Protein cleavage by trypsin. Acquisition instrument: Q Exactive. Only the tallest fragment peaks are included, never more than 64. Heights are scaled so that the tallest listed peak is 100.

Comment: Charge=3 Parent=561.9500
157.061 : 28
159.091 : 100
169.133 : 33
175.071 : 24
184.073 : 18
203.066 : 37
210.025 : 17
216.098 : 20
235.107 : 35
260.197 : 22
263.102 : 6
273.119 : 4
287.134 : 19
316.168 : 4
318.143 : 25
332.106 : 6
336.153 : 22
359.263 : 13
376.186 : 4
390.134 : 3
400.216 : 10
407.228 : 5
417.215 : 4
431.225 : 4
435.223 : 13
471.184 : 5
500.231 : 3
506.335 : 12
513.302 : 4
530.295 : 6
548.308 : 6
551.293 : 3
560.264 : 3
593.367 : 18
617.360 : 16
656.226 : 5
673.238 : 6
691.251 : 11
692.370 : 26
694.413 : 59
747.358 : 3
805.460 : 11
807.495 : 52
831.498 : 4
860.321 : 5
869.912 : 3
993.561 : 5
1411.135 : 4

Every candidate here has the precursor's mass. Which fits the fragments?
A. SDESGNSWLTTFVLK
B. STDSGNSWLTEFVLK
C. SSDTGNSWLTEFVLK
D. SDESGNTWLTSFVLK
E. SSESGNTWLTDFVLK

Option D: SDESGNTWLTSFVLK. b and y ions matched in the spectrum: 5 for A, 3 for B, 4 for C, 10 for D and 4 for E.

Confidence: highly likely, 90%
Fragment annotation:
m/z 159.09: imm(W)
m/z 694.41: y6
m/z 807.50: y7
m/z 203.07: b2
m/z 235.11: int. SF
m/z 318.14: int. TSF-H2O
m/z 175.07: a2
m/z 260.20: y2
m/z 336.15: int. TSF
m/z 216.10: int. NT
m/z 593.37: y5
m/z 435.22: int. TSFV
m/z 359.26: y3
m/z 506.34: y4
m/z 691.25: b7
m/z 332.11: b3
m/z 673.24: b7-H2O
m/z 993.56: y8
m/z 273.12: int. GNT